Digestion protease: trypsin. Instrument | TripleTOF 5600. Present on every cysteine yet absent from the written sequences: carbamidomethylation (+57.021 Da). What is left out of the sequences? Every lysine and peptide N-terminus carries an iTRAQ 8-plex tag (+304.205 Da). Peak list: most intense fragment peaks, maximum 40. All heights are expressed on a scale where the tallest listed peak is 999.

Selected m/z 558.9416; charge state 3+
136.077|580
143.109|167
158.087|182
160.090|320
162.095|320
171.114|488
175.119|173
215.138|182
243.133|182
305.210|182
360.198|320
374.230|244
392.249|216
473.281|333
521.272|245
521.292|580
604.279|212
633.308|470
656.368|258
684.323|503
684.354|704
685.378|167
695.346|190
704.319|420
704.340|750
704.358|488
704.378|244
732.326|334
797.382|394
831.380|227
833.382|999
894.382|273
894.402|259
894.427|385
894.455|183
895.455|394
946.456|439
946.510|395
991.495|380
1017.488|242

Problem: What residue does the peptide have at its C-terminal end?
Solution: R = arginine.

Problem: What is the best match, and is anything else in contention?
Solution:
1. SEYPPGSSVEYR | 99%

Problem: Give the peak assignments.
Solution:
ion	m/z
b3	684.354
Y immonium	136.077
b2	521.292
y7	797.382
y8	894.427
y9	991.495
a3	656.368
b1	392.249
y1	175.119

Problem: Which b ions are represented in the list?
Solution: b1, b2 and b3.

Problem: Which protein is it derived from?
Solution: Sushi domain-containing protein (CFH, A0ABI7ZF47), residues 1074 to 1085.

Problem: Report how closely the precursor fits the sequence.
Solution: The mass error is -10.4 ppm, as the calculated m/z is 558.9474.